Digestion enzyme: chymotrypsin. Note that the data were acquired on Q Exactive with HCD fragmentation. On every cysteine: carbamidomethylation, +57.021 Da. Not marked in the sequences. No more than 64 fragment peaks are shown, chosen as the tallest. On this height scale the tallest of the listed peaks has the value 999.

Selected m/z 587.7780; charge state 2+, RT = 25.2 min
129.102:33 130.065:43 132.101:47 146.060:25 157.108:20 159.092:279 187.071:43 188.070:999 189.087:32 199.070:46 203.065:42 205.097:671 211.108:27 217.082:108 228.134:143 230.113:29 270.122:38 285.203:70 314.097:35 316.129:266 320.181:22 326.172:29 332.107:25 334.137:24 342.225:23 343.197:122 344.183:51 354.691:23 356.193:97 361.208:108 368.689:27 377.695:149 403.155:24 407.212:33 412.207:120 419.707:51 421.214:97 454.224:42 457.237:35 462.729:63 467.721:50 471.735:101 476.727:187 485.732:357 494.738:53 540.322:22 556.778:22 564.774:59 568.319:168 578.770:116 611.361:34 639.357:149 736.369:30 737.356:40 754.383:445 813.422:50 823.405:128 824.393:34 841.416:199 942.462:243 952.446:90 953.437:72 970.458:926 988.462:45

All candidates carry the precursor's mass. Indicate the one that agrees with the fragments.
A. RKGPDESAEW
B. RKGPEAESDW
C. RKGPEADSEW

Answer: C
b and y ions that find a matching peak: 8 for A, 8 for B and 13 for C.

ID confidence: almost certain, 99%
Fragment assignments:
159.092 immonium W
187.071 int(AD)
189.087 int(SE-CO)
199.070 int(SE-H2O)
203.065 int(DS)
205.097 y1
217.082 int(SE)
285.203 b2
314.097 int(DSE-H2O)
316.129 y2-H2O
320.181 b6^2+
332.107 int(DSE)
334.137 y2
342.225 b3
368.689 b7-H2O^2+
377.695 b7^2+
412.207 b8-H2O^2+
421.214 b8^2+
476.727 b9-H2O^2+
485.732 b9^2+
540.322 a5
568.319 b5
578.770 p-H2O^2+
611.361 a6
639.357 b6
736.369 b7-H2O
737.356 b7-NH3
754.383 b7
813.422 a8
823.405 b8-H2O
824.393 b8-NH3
841.416 b8
942.462 a9
952.446 b9-H2O
953.437 b9-NH3
970.458 b9